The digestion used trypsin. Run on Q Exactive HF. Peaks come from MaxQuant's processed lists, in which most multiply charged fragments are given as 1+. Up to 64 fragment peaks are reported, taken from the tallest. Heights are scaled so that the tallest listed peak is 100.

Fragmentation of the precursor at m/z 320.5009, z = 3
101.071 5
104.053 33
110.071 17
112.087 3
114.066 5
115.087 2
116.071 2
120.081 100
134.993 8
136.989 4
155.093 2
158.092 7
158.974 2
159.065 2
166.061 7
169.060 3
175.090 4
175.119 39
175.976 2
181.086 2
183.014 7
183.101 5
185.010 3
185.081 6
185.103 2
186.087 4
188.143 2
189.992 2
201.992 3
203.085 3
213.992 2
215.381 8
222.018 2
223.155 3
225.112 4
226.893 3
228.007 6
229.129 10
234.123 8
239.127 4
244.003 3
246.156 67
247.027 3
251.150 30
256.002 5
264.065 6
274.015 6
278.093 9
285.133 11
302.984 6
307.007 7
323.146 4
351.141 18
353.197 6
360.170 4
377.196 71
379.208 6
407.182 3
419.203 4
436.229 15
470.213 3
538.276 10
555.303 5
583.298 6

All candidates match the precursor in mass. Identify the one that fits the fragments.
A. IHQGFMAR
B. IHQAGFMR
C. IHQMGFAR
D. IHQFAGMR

IHQGFMAR (A). Matched b and y ions by option: 7 for A, 3 for B, 4 for C and 3 for D.

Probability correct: 99%
Ions assigned: 175.119: y1, 246.156: y2, 377.196: y3, 251.150: b2, 379.208: b3, 436.229: b4, 583.298: b5, 158.092: y1-NH3, 229.129: y2-NH3, 360.170: y3-NH3, 419.203: b4-NH3, 223.155: a2, 555.303: a5, 175.090: internal MA-CO, 186.087: internal QG, 203.085: internal MA, 323.146: internal HQG, 470.213: internal HQGF, 101.071: imm. Q, 104.053: imm. M, 110.071: imm. H, 112.087: imm. R-NH3, 120.081: imm. F